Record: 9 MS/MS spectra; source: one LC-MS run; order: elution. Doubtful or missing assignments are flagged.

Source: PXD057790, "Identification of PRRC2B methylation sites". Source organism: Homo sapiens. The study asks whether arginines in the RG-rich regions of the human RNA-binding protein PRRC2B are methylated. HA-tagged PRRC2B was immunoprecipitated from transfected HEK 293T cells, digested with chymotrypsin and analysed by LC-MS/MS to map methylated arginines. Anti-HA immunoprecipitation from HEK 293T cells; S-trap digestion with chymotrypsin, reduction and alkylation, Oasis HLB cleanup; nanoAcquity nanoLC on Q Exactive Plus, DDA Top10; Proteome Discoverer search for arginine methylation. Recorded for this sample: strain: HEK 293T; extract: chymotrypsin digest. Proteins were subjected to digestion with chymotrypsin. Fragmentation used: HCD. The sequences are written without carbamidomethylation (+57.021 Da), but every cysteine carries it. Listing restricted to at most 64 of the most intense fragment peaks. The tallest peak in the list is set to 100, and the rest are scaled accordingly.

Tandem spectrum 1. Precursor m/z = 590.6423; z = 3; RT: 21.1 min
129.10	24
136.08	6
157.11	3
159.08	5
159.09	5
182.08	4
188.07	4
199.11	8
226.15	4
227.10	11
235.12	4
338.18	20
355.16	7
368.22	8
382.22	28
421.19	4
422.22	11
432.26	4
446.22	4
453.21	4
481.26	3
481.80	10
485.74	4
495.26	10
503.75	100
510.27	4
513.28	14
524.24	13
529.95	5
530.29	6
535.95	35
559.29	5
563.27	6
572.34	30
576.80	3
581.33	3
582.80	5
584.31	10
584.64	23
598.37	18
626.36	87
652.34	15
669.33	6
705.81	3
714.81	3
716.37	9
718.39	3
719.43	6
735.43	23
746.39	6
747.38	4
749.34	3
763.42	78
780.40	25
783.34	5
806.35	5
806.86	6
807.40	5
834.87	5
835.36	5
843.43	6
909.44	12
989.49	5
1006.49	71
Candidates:
* RTSPALHPEQKADRY selected as M+1, 99%
Formula: C76H121N25O24 | Backbone bonds with an ion: 10 of 14 | Protein's organism: Homo sapiens | Precursor neutral mass: 1768.905 Da (M+1 peak)
Peak identities: imm Y = 136.08; y1 = 182.08; int PE-CO = 199.11; int PE = 227.10; int HP = 235.12; y2 = 338.18; int PEQ = 355.16; b7^2 = 382.22; y7-H2O^2 = 446.22; y3 = 453.21; b9^2 = 495.26; y8^2 = 503.75; b5 = 513.28; y4 = 524.24; b10^2 = 559.29; y9-H2O^2 = 563.27; p-H2O^3 = 584.31; p-NH3^3 = 584.64; a6 = 598.37; b6 = 626.36; y5 = 652.34; b13^2 = 716.37; a7 = 735.43; b7-NH3 = 746.39; y13-H2O^2 = 747.38; b7 = 763.42; y6 = 780.40; y7 = 909.44; y8 = 1006.49

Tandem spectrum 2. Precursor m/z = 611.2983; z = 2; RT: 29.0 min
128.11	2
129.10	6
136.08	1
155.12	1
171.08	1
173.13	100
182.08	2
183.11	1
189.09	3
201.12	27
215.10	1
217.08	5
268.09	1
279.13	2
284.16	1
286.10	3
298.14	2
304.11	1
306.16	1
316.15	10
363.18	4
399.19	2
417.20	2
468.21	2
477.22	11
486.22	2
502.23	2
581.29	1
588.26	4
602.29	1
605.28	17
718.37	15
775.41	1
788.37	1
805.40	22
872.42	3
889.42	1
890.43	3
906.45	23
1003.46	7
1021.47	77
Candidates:
* TVDTSLQNGRM, 99%
Formula: C48H84N16O19S | Precursor error: +0.1 ppm | Backbone bonds with an ion: 8 of 10 | Protein's organism: Homo sapiens | Precursor neutral mass: 1220.582 Da
Peak identities: int TS-H2O = 171.08; a2 = 173.13; b2-H2O = 183.11; int TS = 189.09; b2 = 201.12; int VD = 215.10; int DT = 217.08; int DTS-H2O = 286.10; b3-H2O = 298.14; int DTS = 304.11; y2 = 306.16; b3 = 316.15; y3 = 363.18; b4-H2O = 399.19; b4 = 417.20; y4 = 477.22; b5-H2O = 486.22; y9-H2O^2 = 502.23; y5-NH3 = 588.26; p-H2O^2 = 602.29; y5 = 605.28; y6 = 718.37; y7-NH3 = 788.37; y7 = 805.40; y8-NH3 = 889.42; y8 = 906.45; y9-H2O = 1003.46; y9 = 1021.47

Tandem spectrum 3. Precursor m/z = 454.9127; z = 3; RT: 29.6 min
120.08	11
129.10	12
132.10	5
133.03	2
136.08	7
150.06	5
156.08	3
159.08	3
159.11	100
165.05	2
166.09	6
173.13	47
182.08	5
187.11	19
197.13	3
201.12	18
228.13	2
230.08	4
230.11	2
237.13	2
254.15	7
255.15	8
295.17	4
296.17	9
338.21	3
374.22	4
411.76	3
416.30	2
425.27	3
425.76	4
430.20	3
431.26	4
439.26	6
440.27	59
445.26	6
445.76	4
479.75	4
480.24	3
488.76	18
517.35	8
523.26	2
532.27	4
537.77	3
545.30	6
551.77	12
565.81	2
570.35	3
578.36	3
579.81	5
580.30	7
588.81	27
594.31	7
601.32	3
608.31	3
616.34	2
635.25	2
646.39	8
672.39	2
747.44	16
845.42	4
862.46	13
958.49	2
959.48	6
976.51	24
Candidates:
* SVSLNDTETRKL, 99%
Formula: C56H99N17O22 | Precursor error: +0.9 ppm | Backbone bonds with an ion: 9 of 11 | Protein's organism: Homo sapiens | Precursor neutral mass: 1361.716 Da
Peak identities: y1 = 132.10; a2 = 159.11; int SL-CO = 173.13; b2 = 187.11; int SL = 201.12; int LN = 228.13; int ND = 230.08; y6^2 = 374.22; y3 = 416.30; y8-H2O^2 = 479.75; y8-NH3^2 = 480.24; y8^2 = 488.76; y4 = 517.35; y9^2 = 545.30; y10-H2O^2 = 579.81; y10-NH3^2 = 580.30; y10^2 = 588.81; y5 = 646.39; y6 = 747.44; y7 = 862.46; y8-H2O = 958.49; y8-NH3 = 959.48; y8 = 976.51

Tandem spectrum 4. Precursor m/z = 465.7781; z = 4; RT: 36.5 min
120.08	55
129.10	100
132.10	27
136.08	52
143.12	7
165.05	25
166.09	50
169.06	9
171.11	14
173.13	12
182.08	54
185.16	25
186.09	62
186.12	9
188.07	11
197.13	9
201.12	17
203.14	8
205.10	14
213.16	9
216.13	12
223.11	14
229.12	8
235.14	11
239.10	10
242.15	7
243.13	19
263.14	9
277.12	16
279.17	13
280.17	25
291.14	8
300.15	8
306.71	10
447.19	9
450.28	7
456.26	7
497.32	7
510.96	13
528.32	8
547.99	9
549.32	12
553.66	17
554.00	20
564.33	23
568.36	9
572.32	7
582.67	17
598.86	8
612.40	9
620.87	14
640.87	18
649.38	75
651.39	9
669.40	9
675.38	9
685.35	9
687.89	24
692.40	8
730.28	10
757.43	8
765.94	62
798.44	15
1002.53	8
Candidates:
* LSKGVVDRLEVVNKRF selected as M+1, 99%
Formula: C83H143N25O23 | Backbone bonds with an ion: 9 of 15 | Protein's organism: Homo sapiens | Precursor neutral mass: 1859.083 Da (M+1 peak)
Peak identities: imm F = 120.08; y1 = 166.09; a2 = 173.13; b2 = 201.12; y3 = 450.28; y13^3 = 510.96; b10^2 = 549.32; y14^3 = 553.66; y14^3 isotope = 554.00; y4 = 564.33; y15^3 = 582.67; b11^2 = 598.86; y11^2 = 687.89; y13-NH3^2 = 757.43; y13^2 = 765.94

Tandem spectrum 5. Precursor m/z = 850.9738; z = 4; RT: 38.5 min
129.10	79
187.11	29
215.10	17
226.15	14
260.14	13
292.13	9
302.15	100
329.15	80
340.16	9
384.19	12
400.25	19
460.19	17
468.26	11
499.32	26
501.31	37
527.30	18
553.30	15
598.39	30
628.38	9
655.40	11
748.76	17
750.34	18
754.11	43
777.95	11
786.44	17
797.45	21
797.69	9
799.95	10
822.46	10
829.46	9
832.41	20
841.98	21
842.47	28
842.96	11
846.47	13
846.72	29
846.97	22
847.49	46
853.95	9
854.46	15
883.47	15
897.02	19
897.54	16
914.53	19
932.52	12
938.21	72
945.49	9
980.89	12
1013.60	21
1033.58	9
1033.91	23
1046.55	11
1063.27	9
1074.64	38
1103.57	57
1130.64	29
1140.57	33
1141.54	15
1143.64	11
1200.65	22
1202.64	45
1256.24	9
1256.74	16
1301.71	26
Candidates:
* DVNMKPVVQEPNQKVPVNELKVKMKPKPW selected as M+1, 99%
Formula: C154H255N41O41S2 | Backbone bonds with an ion: 14 of 28 | Protein's organism: Homo sapiens | Precursor neutral mass: 3399.866 Da (M+1 peak)
Peak identities: a2 = 187.11; b2 = 215.10; int KP = 226.15; int MK = 260.14; y2 = 302.15; b3 = 329.15; int PNQ = 340.16; b7-NH3^2 = 384.19; b4 = 460.19; int PNQK = 468.26; y4 = 527.30; y5 = 655.40; y19^3 = 754.11; y6 = 786.44; b22^3 = 829.46; p-NH3^4 = 846.47; p-NH3^4 isotope = 846.72; p-NH3^4 2nd isotope = 846.97; y14^2 = 847.49; b15^2 = 853.95; b15^2 isotope = 854.46; b8 = 883.47; y15^2 = 897.02; y7 = 914.53; y24^3 = 938.21; y25^3 = 980.89; y8 = 1013.60; b27^3 = 1033.58; b27^3 isotope = 1033.91; y19^2 = 1130.64; b10 = 1140.57

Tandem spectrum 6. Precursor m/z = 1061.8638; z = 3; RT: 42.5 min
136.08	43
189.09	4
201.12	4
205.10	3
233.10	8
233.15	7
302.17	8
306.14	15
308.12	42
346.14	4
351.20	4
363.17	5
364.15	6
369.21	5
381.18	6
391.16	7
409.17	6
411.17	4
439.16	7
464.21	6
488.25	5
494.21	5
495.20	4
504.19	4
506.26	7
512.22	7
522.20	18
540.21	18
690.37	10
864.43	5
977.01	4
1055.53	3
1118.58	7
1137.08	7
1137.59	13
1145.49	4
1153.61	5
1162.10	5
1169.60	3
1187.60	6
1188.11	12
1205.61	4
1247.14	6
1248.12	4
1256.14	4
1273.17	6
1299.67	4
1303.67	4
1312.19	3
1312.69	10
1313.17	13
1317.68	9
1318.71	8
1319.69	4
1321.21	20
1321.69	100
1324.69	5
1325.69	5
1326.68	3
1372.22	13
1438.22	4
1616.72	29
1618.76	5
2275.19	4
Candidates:
* SGYMTPGLTPAN[+0.9840]SQASKATPKLDSSPSVSSTL selected as M+2, 65%
* SGYMTPGLTPANSQ[+0.9840]ASKATPKLDSSPSVSSTL selected as M+2, 20%
* SGYMTPGLTPANSQASKATPKLDSSPSVSSTL selected as M+3, 5%
Protein's organism: Homo sapiens | Precursor neutral mass: 3182.570 Da (M+2 peak)
Peak identities, assuming the first: imm Y = 136.08; int ST = 189.09; int MT = 233.10; y2 = 233.15; y3-H2O = 302.17; b3 = 308.12; int TPGL = 369.21; a4 = 411.17; b4 = 439.16; a5 = 512.22; b5-H2O = 522.20; b5 = 540.21; y7 = 690.37; y9 = 864.43; p-NH3^3 = 1055.53; y23^2 = 1137.59; y24^2 = 1188.11; y26^2 = 1273.17; y13-H2O = 1299.67; y27-H2O^2 = 1312.69; y27-NH3^2 = 1313.17; y13 = 1317.68; y27^2 = 1321.69; y28^2 = 1372.22

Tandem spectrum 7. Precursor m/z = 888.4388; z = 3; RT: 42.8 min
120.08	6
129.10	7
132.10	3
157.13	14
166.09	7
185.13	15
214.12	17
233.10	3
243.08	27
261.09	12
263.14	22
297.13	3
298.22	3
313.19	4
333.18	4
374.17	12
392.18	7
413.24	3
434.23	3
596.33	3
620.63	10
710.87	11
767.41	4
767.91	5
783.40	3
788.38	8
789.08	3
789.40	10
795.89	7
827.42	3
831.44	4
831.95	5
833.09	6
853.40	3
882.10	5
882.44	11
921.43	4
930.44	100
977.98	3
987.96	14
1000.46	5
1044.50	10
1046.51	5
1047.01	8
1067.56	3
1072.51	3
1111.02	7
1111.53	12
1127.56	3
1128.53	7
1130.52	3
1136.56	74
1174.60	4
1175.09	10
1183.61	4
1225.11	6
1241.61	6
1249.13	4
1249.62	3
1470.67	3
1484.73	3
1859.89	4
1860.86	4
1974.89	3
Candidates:
* VNVKEHSRQINDIQLSRDMTMF selected as M+2, 90%
Formula: C112H185N35O36S2 | Backbone bonds with an ion: 11 of 21 | Protein's organism: Homo sapiens | Precursor neutral mass: 2662.295 Da (M+2 peak)
Peak identities: imm F = 120.08; y1 = 166.09; b2 = 214.12; y2 = 297.13; b3 = 313.19; b10^2 = 596.33; b12^2 = 710.87; b13^2 = 767.41; b13^2 isotope = 767.91; b14^2 = 831.44; b14^2 isotope = 831.95; p-NH3^3 = 882.10; p-NH3^3 isotope = 882.44; y16^2 = 977.98; y8 = 1000.46; y17^2 = 1046.51; y17^2 isotope = 1047.01; y18^2 = 1111.02; y18^2 isotope = 1111.53; y9 = 1128.53; b20-NH3^2 = 1174.60; y19^2 = 1175.09; y10 = 1241.61; y12 = 1470.67

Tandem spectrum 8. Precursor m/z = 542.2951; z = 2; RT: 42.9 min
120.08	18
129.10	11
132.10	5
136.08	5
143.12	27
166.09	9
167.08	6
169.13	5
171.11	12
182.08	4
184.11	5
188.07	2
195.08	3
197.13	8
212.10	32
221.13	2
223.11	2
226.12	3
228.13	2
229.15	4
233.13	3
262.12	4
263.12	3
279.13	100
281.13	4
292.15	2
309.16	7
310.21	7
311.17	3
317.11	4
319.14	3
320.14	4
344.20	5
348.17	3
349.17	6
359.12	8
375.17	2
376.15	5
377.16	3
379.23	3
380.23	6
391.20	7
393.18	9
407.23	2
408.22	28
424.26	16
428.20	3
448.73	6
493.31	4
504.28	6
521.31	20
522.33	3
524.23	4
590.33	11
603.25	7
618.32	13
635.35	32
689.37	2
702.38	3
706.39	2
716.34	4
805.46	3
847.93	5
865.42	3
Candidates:
* AVPNPVINPY, 99%
Formula: C51H78N12O14 | Precursor error: -0.4 ppm | Backbone bonds with an ion: 5 of 9 | Protein's organism: Homo sapiens | Precursor neutral mass: 1082.576 Da
Peak identities: imm Y = 136.08; a2 = 143.12; b2 = 171.11; y1 = 182.08; y2 = 279.13; int PNP = 309.16; int PVI = 310.21; int VPN = 311.17; y3-H2O = 375.17; y3-NH3 = 376.15; y3 = 393.18; int VPNP = 408.22; int NPVI = 424.26; int PNPVI = 521.31; int PNPVIN = 635.35; y6 = 702.38; b8 = 805.46

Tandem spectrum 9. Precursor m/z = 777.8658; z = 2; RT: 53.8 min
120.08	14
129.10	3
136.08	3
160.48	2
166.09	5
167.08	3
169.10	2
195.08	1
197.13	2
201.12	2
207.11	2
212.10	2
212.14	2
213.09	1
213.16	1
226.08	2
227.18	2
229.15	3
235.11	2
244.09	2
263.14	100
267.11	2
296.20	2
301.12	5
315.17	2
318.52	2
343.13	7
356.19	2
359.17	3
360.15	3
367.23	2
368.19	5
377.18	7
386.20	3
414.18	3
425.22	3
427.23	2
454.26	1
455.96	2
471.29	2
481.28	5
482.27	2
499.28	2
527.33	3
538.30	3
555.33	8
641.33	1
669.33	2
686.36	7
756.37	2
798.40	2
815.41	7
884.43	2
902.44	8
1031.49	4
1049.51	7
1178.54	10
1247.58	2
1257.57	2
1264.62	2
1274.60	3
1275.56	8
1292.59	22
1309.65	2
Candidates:
* KAQNIMESFENPF, 99%
Formula: C69H103N17O22S | Precursor error: -0.9 ppm | Backbone bonds with an ion: 8 of 12 | Protein's organism: Homo sapiens | Precursor neutral mass: 1553.717 Da
Peak identities: imm F = 120.08; y1 = 166.09; int SF-CO = 207.11; int NP = 212.10; int EN-H2O = 226.08; int SF = 235.11; int EN = 244.09; y2 = 263.14; int QNI = 356.19; y3-H2O = 359.17; y3-NH3 = 360.15; y3 = 377.18; b4-NH3 = 425.22; int AQNI = 427.23; a5 = 527.33; b5-NH3 = 538.30; b5 = 555.33; b6-NH3 = 669.33; b6 = 686.36; b7 = 815.41; b8-H2O = 884.43; b8 = 902.44; b9-H2O = 1031.49; b9 = 1049.51; b10 = 1178.54; b11-NH3 = 1275.56; b11 = 1292.59